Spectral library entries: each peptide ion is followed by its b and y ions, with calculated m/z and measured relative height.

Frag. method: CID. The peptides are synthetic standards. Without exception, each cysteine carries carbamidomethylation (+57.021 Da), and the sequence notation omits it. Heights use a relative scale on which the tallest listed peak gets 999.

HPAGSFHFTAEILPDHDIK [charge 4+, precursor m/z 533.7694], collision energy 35
> pk 171.432 40 (y4+++)
> pk 182.092 17 (b4++)
> pk 188.116 14 (y3++)
> pk 235.119 227 (b2)
> pk 242.126 79 (y6+++)
> pk 245.450 113 (b7+++)
> pk 256.645 81 (y4++)
> pk 260.197 286 (y2)
> pk 294.473 53 (b8+++)
> pk 299.143 30 (b6++)
> pk 306.156 54 (b3)
> pk 314.158 34 (y5++)
> pk 317.515 27 (y8+++)
> pk 328.156 20 (b9+++)
> pk 362.685 205 (y6++)
> pk 363.178 73 (b4)
> pk 375.224 60 (y3)
> pk 384.208 69 (y10+++)
> pk 419.227 216 (y7++)
> pk 432.544 85 (b12+++)
> pk 441.206 250 (b8++)
> pk 450.210 115 (b5)
> pk 470.238 239 (b13+++)
> pk 475.769 165 (y8++)
> pk 502.589 140 (b14+++)
> pk 512.283 445 (y4)
> pk 512.600 445 (y13+++)
> pk 540.932 14 (b15+++)
> pk 561.623 77 (y14+++)
> pk 575.809 23 (y10++)
> pk 586.618 57 (b16+++)
> pk 590.633 159 (y15+++)
> pk 591.770 843 (b11++)
> pk 597.278 130 (b6)
> pk 609.641 122 (y16+++)
> pk 624.960 873 (b17+++)
> pk 626.333 259 (y11++)
> pk 627.310 121 (y5)
> pk 633.320 125 (y17+++)
> pk 648.312 999 (b12++)
> pk 662.655 157 (b18+++)
> pk 665.671 186 (y18+++)
> pk 699.867 245 (y12++)
> pk 704.854 258 (b13++)
> pk 724.362 685 (y6)
> pk 734.337 168 (b7)
> pk 753.380 32 (b14++)
> pk 768.396 35 (y13++)
> pk 810.894 33 (b15++)
> pk 837.446 88 (y7)
> pk 841.930 28 (y14++)
> pk 879.423 37 (b16++)
> pk 881.405 87 (b8)
> pk 885.446 17 (y15++)
> pk 936.937 30 (b17++)
> pk 949.476 29 (y17++)
> pk 950.531 19 (y8)
> pk 993.479 9 (b18++)
> pk 998.002 26 (y18++)
> pk 1053.490 9 (b10)
> pk 1079.573 13 (y9)

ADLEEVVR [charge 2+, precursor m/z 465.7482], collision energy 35
> pk 175.119 161 (y1)
> pk 187.071 140 (b2)
> pk 274.187 215 (y2)
> pk 300.155 192 (b3)
> pk 316.174 3 (y5++)
> pk 372.716 999 (y6++)
> pk 373.256 999 (y3)
> pk 429.198 253 (b4)
> pk 430.230 81 (y7++)
> pk 502.298 709 (y4)
> pk 558.241 104 (b5)
> pk 631.341 599 (y5)
> pk 657.309 150 (b6)
> pk 744.425 473 (y6)
> pk 756.377 210 (b7)
> pk 859.452 34 (y7)

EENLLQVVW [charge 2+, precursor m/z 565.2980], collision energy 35
> pk 205.097 370 (y1)
> pk 304.166 195 (y2)
> pk 373.135 17 (b3)
> pk 403.234 132 (y3)
> pk 486.219 153 (b4)
> pk 531.293 340 (y4)
> pk 599.304 354 (b5)
> pk 644.377 67 (y5)
> pk 727.362 243 (b6)
> pk 757.461 16 (y6)
> pk 826.430 171 (b7)
> pk 925.499 999 (b8)
> pk 1000.546 295 (y8)

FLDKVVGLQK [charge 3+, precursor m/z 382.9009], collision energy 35
> pk 138.089 1 (y2++)
> pk 147.113 16 (y1)
> pk 194.631 2 (y3++)
> pk 223.142 17 (y4++)
> pk 261.160 121 (b2)
> pk 272.676 61 (y5++)
> pk 275.171 14 (y2)
> pk 302.179 24 (b5++)
> pk 322.211 15 (y6++)
> pk 351.713 103 (b6++)
> pk 386.258 12 (y7++)
> pk 388.255 11 (y3)
> pk 436.766 6 (b8++)
> pk 443.771 999 (y8++)
> pk 445.277 359 (y4)
> pk 500.314 240 (y9++)
> pk 500.795 142 (b9++)
> pk 504.282 35 (b4)
> pk 544.345 89 (y5)
> pk 603.350 83 (b5)
> pk 643.414 28 (y6)
> pk 702.419 11 (b6)
> pk 759.440 4 (b7)
> pk 771.509 1 (y7)
> pk 872.524 2 (b8)

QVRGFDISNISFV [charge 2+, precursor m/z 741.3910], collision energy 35
> pk 228.134 15 (b2)
> pk 265.155 189 (y2)
> pk 352.180 206 (b6++)
> pk 352.187 206 (y3)
> pk 384.235 77 (b3)
> pk 408.722 7 (b7++)
> pk 441.257 8 (b4)
> pk 452.238 17 (b8++)
> pk 465.271 70 (y4)
> pk 509.259 255 (b9++)
> pk 565.801 542 (b10++)
> pk 579.314 59 (y5)
> pk 588.325 95 (b5)
> pk 609.317 364 (b11++)
> pk 627.828 15 (y11++)
> pk 666.346 436 (y6)
> pk 682.852 854 (b12++)
> pk 703.352 161 (b6)
> pk 779.430 86 (y7)
> pk 816.436 524 (b7)
> pk 894.457 31 (y8)
> pk 903.468 198 (b8)
> pk 1017.511 274 (b9)
> pk 1041.525 3 (y9)
> pk 1098.547 24 (y10)
> pk 1130.595 999 (b10)
> pk 1217.627 478 (b11)
> pk 1254.648 53 (y11)
> pk 1364.696 8 (b12)

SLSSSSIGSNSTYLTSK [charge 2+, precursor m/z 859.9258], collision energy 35
> pk 288.155 6 (b3)
> pk 335.193 80 (y3)
> pk 375.187 7 (b4)
> pk 448.277 96 (y4)
> pk 457.235 1 (y8++)
> pk 462.219 19 (b5)
> pk 529.262 1 (y10++)
> pk 549.251 19 (b6)
> pk 585.804 4 (y11++)
> pk 611.340 81 (y5)
> pk 629.320 10 (y12++)
> pk 662.336 53 (b7)
> pk 672.836 14 (y13++)
> pk 712.388 57 (y6)
> pk 716.352 34 (y14++)
> pk 719.357 21 (b8)
> pk 759.868 143 (y15++)
> pk 799.420 98 (y7)
> pk 806.389 25 (b9)
> pk 816.410 15 (y16++)
> pk 913.463 125 (y8)
> pk 920.432 26 (b10)
> pk 1000.495 233 (y9)
> pk 1007.464 26 (b11)
> pk 1057.516 999 (y10)
> pk 1108.512 21 (b12)
> pk 1170.600 201 (y11)
> pk 1257.632 138 (y12)
> pk 1271.575 47 (b13)
> pk 1344.664 64 (y13)
> pk 1384.659 58 (b14)
> pk 1431.696 37 (y14)
> pk 1485.707 42 (b15)
> pk 1518.728 20 (y15)
> pk 1572.739 11 (b16)

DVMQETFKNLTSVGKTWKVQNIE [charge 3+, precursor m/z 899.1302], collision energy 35
> pk 261.145 42 (y2)
> pk 346.143 54 (b3)
> pk 375.187 79 (y3)
> pk 474.202 96 (b4)
> pk 490.231 48 (b8++)
> pk 503.246 101 (y4)
> pk 509.272 91 (y8++)
> pk 547.253 159 (b9++)
> pk 573.319 105 (y9++)
> pk 602.314 179 (y5)
> pk 603.244 270 (b5)
> pk 651.364 108 (y11++)
> pk 654.319 468 (b11++)
> pk 694.880 163 (y12++)
> pk 697.835 262 (b12++)
> pk 704.292 186 (b6)
> pk 730.409 516 (y6)
> pk 745.404 216 (y13++)
> pk 747.369 214 (b13++)
> pk 775.880 329 (b14++)
> pk 801.946 233 (y14++)
> pk 851.360 258 (b7)
> pk 858.968 406 (y15++)
> pk 890.451 327 (b16++)
> pk 916.489 387 (y7)
> pk 923.015 185 (y16++)
> pk 979.455 174 (b8)
> pk 983.491 280 (b17++)
> pk 996.549 382 (y17++)
> pk 1017.536 756 (y8)
> pk 1047.073 411 (y18++)
> pk 1047.538 927 (b18++)
> pk 1093.498 471 (b9)
> pk 1097.072 921 (b19++)
> pk 1111.594 801 (y19++)
> pk 1145.631 270 (y9)
> pk 1161.102 999 (b20++)
> pk 1175.624 457 (y20++)
> pk 1202.653 473 (y10)
> pk 1206.582 229 (b10)
> pk 1218.123 398 (b21++)
> pk 1241.144 286 (y21++)
> pk 1274.665 155 (b22++)
> pk 1290.678 105 (y22++)
> pk 1301.721 121 (y11)
> pk 1307.630 222 (b11)
> pk 1388.753 120 (y12)
> pk 1394.662 140 (b12)
> pk 1489.801 40 (y13)
> pk 1493.730 184 (b13)
> pk 1550.752 108 (b14)
> pk 1678.847 24 (b15)
> pk 1716.928 6 (y15)
> pk 1779.895 10 (b16)

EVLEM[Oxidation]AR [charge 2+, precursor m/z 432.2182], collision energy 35
> pk 175.119 93 (y1)
> pk 229.118 98 (b2)
> pk 246.156 277 (y2)
> pk 261.621 27 (y4++)
> pk 318.163 999 (y5++)
> pk 342.202 22 (b3)
> pk 367.697 16 (y6++)
> pk 393.191 552 (y3)
> pk 471.245 9 (b4)
> pk 522.234 770 (y4)
> pk 618.280 11 (b5)
> pk 635.318 354 (y5)
> pk 689.317 7 (b6)
> pk 734.387 2 (y6)

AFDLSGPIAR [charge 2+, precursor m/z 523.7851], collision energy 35
> pk 175.119 26 (y1)
> pk 219.113 152 (b2)
> pk 246.156 52 (y2)
> pk 257.161 1 (y5++)
> pk 334.140 425 (b3)
> pk 357.219 6 (y7++)
> pk 359.240 4 (y3)
> pk 414.732 35 (y8++)
> pk 447.224 392 (b4)
> pk 456.293 281 (y4)
> pk 488.267 81 (y9++)
> pk 513.314 917 (y5)
> pk 534.256 395 (b5)
> pk 591.277 157 (b6)
> pk 600.346 999 (y6)
> pk 688.330 4 (b7)
> pk 713.430 236 (y7)
> pk 801.414 53 (b8)
> pk 828.457 551 (y8)
> pk 872.451 46 (b9)
> pk 975.526 1 (y9)

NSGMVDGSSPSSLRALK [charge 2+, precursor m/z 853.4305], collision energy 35
> pk 259.104 76 (b3)
> pk 331.234 36 (y3)
> pk 390.144 82 (b4)
> pk 436.272 15 (y8++)
> pk 479.788 8 (y9++)
> pk 487.335 91 (y4)
> pk 489.213 117 (b5)
> pk 523.304 11 (y10++)
> pk 551.814 180 (y11++)
> pk 600.419 44 (y5)
> pk 604.240 200 (b6)
> pk 609.328 166 (y12++)
> pk 658.862 88 (y13++)
> pk 661.261 27 (b7)
> pk 687.451 66 (y6)
> pk 688.317 101 (b14++)
> pk 723.836 127 (b15++)
> pk 724.382 75 (y14++)
> pk 748.293 39 (b8)
> pk 752.893 284 (y15++)
> pk 774.483 117 (y7)
> pk 796.409 153 (y16++)
> pk 835.325 564 (b9)
> pk 871.536 351 (y8)
> pk 932.378 27 (b10)
> pk 958.568 254 (y9)
> pk 1019.410 48 (b11)
> pk 1045.600 99 (y10)
> pk 1102.621 999 (y11)
> pk 1106.442 26 (b12)
> pk 1217.648 443 (y12)
> pk 1219.526 67 (b13)
> pk 1316.717 175 (y13)
> pk 1375.627 35 (b14)
> pk 1446.664 43 (b15)
> pk 1447.757 27 (y14)
> pk 1504.779 18 (y15)
> pk 1559.748 75 (b16)

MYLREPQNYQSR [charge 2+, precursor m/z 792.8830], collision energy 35
> pk 262.151 10 (y2)
> pk 295.111 71 (b2)
> pk 390.210 30 (y3)
> pk 398.191 4 (y6++)
> pk 408.195 57 (b3)
> pk 446.717 6 (y7++)
> pk 511.239 5 (y8++)
> pk 516.750 33 (b8++)
> pk 553.273 70 (y4)
> pk 564.296 243 (b4)
> pk 589.289 51 (y9++)
> pk 598.282 25 (b9++)
> pk 645.831 70 (y10++)
> pk 662.311 20 (b10++)
> pk 667.316 71 (y5)
> pk 693.339 393 (b5)
> pk 705.827 14 (b11++)
> pk 727.363 46 (y11++)
> pk 795.374 2 (y6)
> pk 892.427 999 (y7)
> pk 918.450 112 (b7)
> pk 1021.470 348 (y8)
> pk 1032.493 152 (b8)
> pk 1177.571 11 (y9)
> pk 1195.556 88 (b9)
> pk 1290.655 5 (y10)
> pk 1323.615 74 (b10)
> pk 1410.647 72 (b11)
> pk 1453.718 1 (y11)

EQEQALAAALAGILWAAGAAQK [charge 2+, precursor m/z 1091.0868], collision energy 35
> pk 346.208 114 (y3)
> pk 387.151 2 (b3)
> pk 417.246 102 (y4)
> pk 474.267 352 (y5)
> pk 515.210 5 (b4)
> pk 545.304 304 (y6)
> pk 586.247 13 (b5)
> pk 616.341 395 (y7)
> pk 635.369 17 (y13++)
> pk 699.331 76 (b6)
> pk 706.406 3 (y15++)
> pk 770.368 131 (b7)
> pk 798.467 17 (y17++)
> pk 802.421 999 (y8)
> pk 841.405 214 (b8)
> pk 912.442 403 (b9)
> pk 915.505 824 (y9)
> pk 962.536 24 (y20++)
> pk 1025.526 504 (b10)
> pk 1026.565 284 (y21++)
> pk 1028.589 320 (y10)
> pk 1085.610 79 (y11)
> pk 1096.563 54 (b11)
> pk 1153.585 272 (b12)
> pk 1156.647 907 (y12)
> pk 1266.669 609 (b13)
> pk 1269.731 461 (y13)
> pk 1340.769 345 (y14)
> pk 1379.753 438 (b14)
> pk 1411.806 312 (y15)
> pk 1482.843 281 (y16)
> pk 1565.832 196 (b15)
> pk 1595.927 85 (y17)
> pk 1636.869 233 (b16)
> pk 1666.964 23 (y18)
> pk 1707.906 183 (b17)
> pk 1764.928 80 (b18)
> pk 1795.022 17 (y19)
> pk 1835.965 135 (b19)
> pk 1907.002 50 (b20)
> pk 1924.065 5 (y20)

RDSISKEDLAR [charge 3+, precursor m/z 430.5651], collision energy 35
> pk 175.119 117 (y1)
> pk 180.087 18 (b3++)
> pk 180.124 18 (y3++)
> pk 236.629 3 (b4++)
> pk 237.637 3 (y4++)
> pk 246.156 246 (y2)
> pk 272.135 128 (b2)
> pk 280.145 13 (b5++)
> pk 302.158 8 (y5++)
> pk 344.193 22 (b6++)
> pk 359.167 738 (b3)
> pk 359.240 738 (y3)
> pk 366.206 194 (y6++)
> pk 408.714 418 (b7++)
> pk 409.722 246 (y7++)
> pk 466.228 277 (b8++)
> pk 466.264 277 (y8++)
> pk 472.251 496 (b4)
> pk 474.267 745 (y4)
> pk 509.780 138 (y9++)
> pk 522.770 35 (b9++)
> pk 558.288 97 (b10++)
> pk 559.283 672 (b5)
> pk 567.293 43 (y10++)
> pk 603.310 999 (y5)
> pk 687.378 244 (b6)
> pk 731.405 74 (y6)
> pk 816.421 7 (b7)
> pk 818.437 55 (y7)
> pk 931.448 3 (b8)
> pk 931.521 3 (y8)
> pk 1018.553 1 (y9)
> pk 1115.569 1 (b10)
> pk 1133.580 1 (y10)

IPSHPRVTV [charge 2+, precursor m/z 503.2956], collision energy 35
> pk 211.144 49 (b2)
> pk 218.121 3 (b4++)
> pk 219.134 36 (y2)
> pk 286.182 3 (y5++)
> pk 298.176 30 (b3)
> pk 318.202 3 (y3)
> pk 344.698 14 (b6++)
> pk 354.711 213 (y6++)
> pk 394.232 67 (b7++)
> pk 398.227 214 (y7++)
> pk 435.235 289 (b4)
> pk 444.756 296 (b8++)
> pk 446.754 999 (y8++)
> pk 474.303 81 (y4)
> pk 532.288 8 (b5)
> pk 571.356 577 (y5)
> pk 688.389 17 (b6)
> pk 708.415 102 (y6)
> pk 787.457 43 (b7)
> pk 795.447 224 (y7)
> pk 888.505 27 (b8)
> pk 892.500 48 (y8)